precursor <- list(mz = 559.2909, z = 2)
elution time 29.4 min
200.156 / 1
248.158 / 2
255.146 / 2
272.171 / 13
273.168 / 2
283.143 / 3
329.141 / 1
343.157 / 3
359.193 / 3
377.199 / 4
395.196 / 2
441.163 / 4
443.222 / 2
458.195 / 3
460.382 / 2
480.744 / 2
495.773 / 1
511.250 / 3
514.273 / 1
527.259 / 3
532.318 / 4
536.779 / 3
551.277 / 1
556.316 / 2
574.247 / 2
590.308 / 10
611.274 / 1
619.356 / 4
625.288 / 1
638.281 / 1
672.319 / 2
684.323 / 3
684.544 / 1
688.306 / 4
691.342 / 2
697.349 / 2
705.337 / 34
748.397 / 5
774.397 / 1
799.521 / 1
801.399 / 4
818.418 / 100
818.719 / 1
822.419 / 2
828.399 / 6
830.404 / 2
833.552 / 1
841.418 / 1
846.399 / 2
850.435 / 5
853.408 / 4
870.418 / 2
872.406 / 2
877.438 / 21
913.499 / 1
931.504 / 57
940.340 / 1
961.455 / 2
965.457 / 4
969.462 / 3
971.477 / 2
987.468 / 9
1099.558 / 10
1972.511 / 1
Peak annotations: y2 at 248.158, a2 at 272.171, int DNV at 329.141, int IDN at 343.157, y3-H2O at 359.193, y3 at 377.199, y5 at 590.308, b5-NH3 at 625.288, y6-NH3 at 688.306, y6 at 705.337, y7-NH3 at 801.399, y7 at 818.418, b7-NH3 at 853.408, b7 at 870.418, y8-H2O at 913.499, y8 at 931.504, b8 at 971.477
First choice: WLIDNVETK (prob. 99%)
Modifications: none | Theoretical neutral mass: 1116.5815 Da | Mass error: -12.8 ppm | Matched intensity: 64% | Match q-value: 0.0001 | Protein's organism: Periconia digitata | Neutral mass: 1116.567 Da | Residues whose order the peaks leave open: N5-V6

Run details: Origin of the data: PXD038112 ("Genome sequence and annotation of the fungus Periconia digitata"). Sample: Periconia digitata. Recorded for this sample: strain: Y3 (CNCM I-4278); material: mycelium. Proteolysis: trypsin. The peptides were measured on timsTOF Pro.